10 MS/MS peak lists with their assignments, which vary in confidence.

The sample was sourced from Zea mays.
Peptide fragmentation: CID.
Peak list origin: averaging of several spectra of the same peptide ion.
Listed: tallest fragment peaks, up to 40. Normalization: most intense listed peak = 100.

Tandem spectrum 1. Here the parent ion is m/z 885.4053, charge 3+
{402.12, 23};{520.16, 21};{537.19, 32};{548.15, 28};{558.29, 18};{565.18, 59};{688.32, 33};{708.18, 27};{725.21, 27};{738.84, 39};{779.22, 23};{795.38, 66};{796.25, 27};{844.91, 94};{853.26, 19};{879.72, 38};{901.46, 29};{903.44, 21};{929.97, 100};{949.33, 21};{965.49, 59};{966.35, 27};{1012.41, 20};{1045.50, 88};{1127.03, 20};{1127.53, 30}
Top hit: GDDNYC[Carbamidomethyl]AGIVLTSNGVDHAHGGAPTR (90%)
Calculated monoisotopic mass: 2653.1939 Da; Explained intensity: 96%
Assignments:
558.29  y6
903.44  y9
688.32  y14^2
738.84  y15^2
795.38  y16^2
844.91  y17^2
901.46  y18^2
929.97  y19^2
965.49  y20^2
1045.50  y21^2
1127.03  y22^2
402.12  b4
565.18  b5
725.21  b6
796.25  b7
853.26  b8
966.35  b9
548.15  b5-17
708.18  b6-17
779.22  b7-17
949.33  b9-17
537.19  a5
879.72  p-17^3
1127.53  y22^2 M+1

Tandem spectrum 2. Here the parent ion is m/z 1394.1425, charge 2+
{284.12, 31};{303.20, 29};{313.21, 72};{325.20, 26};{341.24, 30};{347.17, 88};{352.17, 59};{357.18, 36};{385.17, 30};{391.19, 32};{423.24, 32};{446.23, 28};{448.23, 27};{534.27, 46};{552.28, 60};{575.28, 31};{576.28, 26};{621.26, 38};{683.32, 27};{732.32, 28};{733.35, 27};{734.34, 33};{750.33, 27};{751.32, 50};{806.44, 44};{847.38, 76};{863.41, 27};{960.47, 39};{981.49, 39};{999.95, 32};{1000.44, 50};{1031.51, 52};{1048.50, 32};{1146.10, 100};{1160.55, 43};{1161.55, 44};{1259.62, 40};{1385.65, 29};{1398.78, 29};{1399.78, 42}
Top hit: FGFVTMSTAEEAN[Deamidated]AAVEALNGTEVGDR (90%)
Calculated monoisotopic mass: 2786.2705 Da; Explained intensity: 43%
Assignments:
347.17  y3
446.23  y4
575.28  y5
733.35  y7
847.38  y8
960.47  y9
1031.51  y10
1160.55  y11
1259.62  y12
352.17  b3
552.28  b5
683.32  b6
534.27  b5-18
357.18  internal-N[Deamidated]AAV
1161.55  y11 M+1

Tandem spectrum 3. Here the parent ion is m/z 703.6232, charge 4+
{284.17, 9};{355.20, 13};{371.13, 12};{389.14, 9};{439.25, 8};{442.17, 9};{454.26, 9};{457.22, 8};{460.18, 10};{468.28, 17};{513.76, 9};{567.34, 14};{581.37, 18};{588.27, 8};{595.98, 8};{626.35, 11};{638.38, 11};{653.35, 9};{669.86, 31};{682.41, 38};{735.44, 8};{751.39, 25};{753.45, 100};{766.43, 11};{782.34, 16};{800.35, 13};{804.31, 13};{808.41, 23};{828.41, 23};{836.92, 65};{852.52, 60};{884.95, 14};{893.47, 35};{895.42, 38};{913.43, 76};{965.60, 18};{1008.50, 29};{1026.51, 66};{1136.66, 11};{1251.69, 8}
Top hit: EMQAKPDLIIGNYSDGNLVATLLAHK (99%)
Calculated monoisotopic mass: 2810.4637 Da; Explained intensity: 94%
Assignments:
284.17  y2
355.20  y3
468.28  y4
581.37  y5
682.41  y6
753.45  y7
852.52  y8
965.60  y9
1136.66  y11
1251.69  y12
626.35  y12^2
669.86  y13^2
751.39  y14^2
808.41  y15^2
836.92  y16^2
893.47  y17^2
595.98  y17^3
389.14  b3
460.18  b4
588.27  b5
800.35  b7
913.43  b8
457.22  b8^2
1026.51  b9
513.76  b9^2
735.44  y7-18
828.41  y16-17^2
884.95  y17-17^2
371.13  b3-18
442.17  b4-18
782.34  b7-18
895.42  b8-18
1008.50  b9-18
439.25  internal-PDLI
454.26  internal-KPDL

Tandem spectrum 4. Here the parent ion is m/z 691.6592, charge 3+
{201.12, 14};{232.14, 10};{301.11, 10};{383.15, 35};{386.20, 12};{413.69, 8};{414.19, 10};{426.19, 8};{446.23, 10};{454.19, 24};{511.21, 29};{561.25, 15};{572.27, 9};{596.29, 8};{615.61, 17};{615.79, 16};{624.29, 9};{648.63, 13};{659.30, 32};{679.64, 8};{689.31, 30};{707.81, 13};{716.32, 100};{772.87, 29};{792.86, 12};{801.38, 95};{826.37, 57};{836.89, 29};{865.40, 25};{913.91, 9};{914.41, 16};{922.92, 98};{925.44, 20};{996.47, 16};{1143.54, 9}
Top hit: EVN[Deamidated]GAGINSSFAVHQDVDGR (99%)
Calculated monoisotopic mass: 2071.9559 Da; Explained intensity: 95%
Assignments:
232.14  y2
446.23  y4
561.25  y5
689.31  y6
826.37  y7
413.69  y7^2
925.44  y8
996.47  y9
1143.54  y10
572.27  y10^2
615.79  y11^2
659.30  y12^2
716.32  y13^2
772.87  y14^2
801.38  y15^2
836.89  y16^2
865.40  y17^2
922.92  y18^2
615.61  y18^3
648.63  y19^3
707.81  y13-17^2
792.86  y15-17^2
913.91  y18-18^2
914.41  y18-17^2
383.15  b4-18
454.19  b5-18
511.21  b6-18
624.29  b7-18
201.12  a2
301.11  internal-N[Deamidated]GAG

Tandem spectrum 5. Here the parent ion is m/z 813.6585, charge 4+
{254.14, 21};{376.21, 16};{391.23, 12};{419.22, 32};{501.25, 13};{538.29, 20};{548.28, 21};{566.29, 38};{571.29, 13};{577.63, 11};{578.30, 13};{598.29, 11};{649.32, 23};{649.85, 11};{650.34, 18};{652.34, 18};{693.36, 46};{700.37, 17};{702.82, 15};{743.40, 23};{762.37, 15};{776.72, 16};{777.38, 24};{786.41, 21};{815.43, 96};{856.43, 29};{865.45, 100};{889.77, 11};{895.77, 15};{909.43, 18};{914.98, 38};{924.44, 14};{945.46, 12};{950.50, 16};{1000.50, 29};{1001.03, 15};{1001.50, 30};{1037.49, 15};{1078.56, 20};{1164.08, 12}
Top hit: GTIFFTQ[Deamidated]EGDGPTAVTGSVSGLKPGLHGFHVH (90%)
Calculated monoisotopic mass: 3250.6047 Da; Explained intensity: 49%
Assignments:
1000.50  y9
649.85  y12^2
693.36  y13^2
786.41  y15^2
865.45  y17^2
914.98  y18^2
950.50  y19^2
1001.03  y20^2
1164.08  y24^2
419.22  b4
566.29  b5
548.28  b5-18
649.32  b6-18
391.23  a4
538.29  a5
1001.50  y9 M+1

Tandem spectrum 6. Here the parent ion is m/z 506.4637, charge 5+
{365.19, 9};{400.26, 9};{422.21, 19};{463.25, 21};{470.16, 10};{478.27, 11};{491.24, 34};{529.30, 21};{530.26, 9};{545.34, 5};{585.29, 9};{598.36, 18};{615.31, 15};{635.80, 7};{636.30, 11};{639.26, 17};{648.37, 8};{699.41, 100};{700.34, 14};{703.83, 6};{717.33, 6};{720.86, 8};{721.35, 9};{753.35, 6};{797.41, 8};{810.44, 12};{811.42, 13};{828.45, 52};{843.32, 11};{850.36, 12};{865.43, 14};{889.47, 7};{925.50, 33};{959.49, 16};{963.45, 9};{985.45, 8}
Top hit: GLGHLLGIDTHDPGGYPEGLERPK (90%)
Calculated monoisotopic mass: 2527.2819 Da; Explained intensity: 56%
Assignments:
400.26  y3
529.30  y4
699.41  y6
828.45  y7
925.50  y8
463.25  y8^2
365.19  b4
478.27  b5
648.37  b7
615.31  b12^2
720.86  b15^2
810.44  y7-18
811.42  y7-17
721.35  b15^2 M+1

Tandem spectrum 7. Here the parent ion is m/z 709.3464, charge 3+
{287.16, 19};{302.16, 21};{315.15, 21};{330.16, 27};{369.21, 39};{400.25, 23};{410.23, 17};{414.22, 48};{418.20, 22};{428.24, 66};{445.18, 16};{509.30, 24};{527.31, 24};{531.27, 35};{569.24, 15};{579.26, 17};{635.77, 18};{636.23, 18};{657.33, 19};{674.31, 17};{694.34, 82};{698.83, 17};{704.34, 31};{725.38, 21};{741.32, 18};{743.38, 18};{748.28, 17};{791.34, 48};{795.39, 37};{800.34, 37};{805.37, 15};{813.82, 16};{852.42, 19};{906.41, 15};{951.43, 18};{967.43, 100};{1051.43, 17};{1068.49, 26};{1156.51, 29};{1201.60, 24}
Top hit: GGSLLVTDLDSTN[Deamidated]GTYINER (99%)
Calculated monoisotopic mass: 2125.0175 Da; Explained intensity: 59%
Assignments:
418.20  y3
531.27  y4
694.34  y5
795.39  y6
967.43  y8
1068.49  y9
635.77  y11^2
800.34  y14^2
428.24  b5
527.31  b6
743.38  b8
741.32  y13-17^2
791.34  y14-18^2
410.23  b5-18
509.30  b6-18
725.38  b8-18
400.25  a5
330.16  internal-TDL
445.18  internal-TDLD

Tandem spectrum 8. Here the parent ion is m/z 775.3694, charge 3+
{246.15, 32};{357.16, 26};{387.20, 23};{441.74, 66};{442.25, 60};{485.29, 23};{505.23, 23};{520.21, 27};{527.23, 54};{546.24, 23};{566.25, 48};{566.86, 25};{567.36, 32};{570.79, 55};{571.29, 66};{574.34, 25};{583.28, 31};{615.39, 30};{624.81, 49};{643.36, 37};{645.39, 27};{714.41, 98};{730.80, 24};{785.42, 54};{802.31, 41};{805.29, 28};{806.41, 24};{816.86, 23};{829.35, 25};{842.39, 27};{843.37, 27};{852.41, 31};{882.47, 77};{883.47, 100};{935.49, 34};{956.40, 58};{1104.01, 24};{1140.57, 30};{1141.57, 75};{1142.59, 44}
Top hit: FTM[Oxidation]GLFENPMPDPSLADQLGK (90%)
Calculated monoisotopic mass: 2323.0865 Da; Explained intensity: 16%
Assignments:
1140.57  y11
570.79  y11^2
566.25  b5
956.40  b8
571.29  y11^2 M+1

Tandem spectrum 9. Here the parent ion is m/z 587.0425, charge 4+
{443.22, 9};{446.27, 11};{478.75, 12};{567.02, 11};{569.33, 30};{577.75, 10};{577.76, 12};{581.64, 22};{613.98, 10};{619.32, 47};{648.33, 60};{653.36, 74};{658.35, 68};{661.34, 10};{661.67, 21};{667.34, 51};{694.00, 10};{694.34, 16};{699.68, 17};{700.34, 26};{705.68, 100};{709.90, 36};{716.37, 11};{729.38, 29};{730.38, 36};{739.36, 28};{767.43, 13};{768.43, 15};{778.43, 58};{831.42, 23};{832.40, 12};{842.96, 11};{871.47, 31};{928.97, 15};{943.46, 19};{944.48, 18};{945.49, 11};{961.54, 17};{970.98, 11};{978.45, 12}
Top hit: ETNGSN[Deamidated]GEHISTRPPPTPSPLR (80%) / ETN[Deamidated]GSNGEHISTRPPPTPSPLR (15%)
The peaks do not settle the modification site.
Assignments, taking the likeliest candidate:
569.33  y5
767.43  y7
961.54  y9
653.36  y12^2
709.90  y13^2
778.43  y14^2
842.96  y15^2
871.47  y16^2
928.97  y17^2
705.68  y20^3
739.36  y21^3

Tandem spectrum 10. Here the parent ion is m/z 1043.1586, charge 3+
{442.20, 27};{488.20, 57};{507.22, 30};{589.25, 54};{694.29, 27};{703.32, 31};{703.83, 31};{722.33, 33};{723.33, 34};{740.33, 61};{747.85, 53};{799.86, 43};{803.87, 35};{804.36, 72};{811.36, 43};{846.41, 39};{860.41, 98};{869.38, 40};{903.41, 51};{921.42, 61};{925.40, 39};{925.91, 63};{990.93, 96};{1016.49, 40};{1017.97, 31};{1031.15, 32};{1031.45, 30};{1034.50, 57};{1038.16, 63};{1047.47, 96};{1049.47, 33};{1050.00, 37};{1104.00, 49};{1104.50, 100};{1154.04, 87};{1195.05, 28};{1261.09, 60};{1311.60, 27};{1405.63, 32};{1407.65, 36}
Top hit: EAASFTSQVIIMNHPGQIGN[Deamidated]GYAPVLDC[Carbamidomethyl]H (80%) / EAASFTSQVIIMNHPGQ[Deamidated]IGNGYAPVLDC[Carbamidomethyl]H (5%)
The peaks do not settle the modification site.
Assignments, taking the likeliest candidate:
740.33  y6
811.36  y7
1031.45  y9
799.86  y15^2
925.40  y17^2
990.93  y18^2
1047.47  y19^2
1104.00  y20^2
1261.09  y23^2
1311.60  y24^2
694.29  b7
921.42  b9
1034.50  b10
722.33  y6-18
507.22  y9-18^2
488.20  b5-18
589.25  b6-18
903.41  b9-18
1016.49  b10-18
925.91  y17^2 M+1
1104.50  y20^2 M+1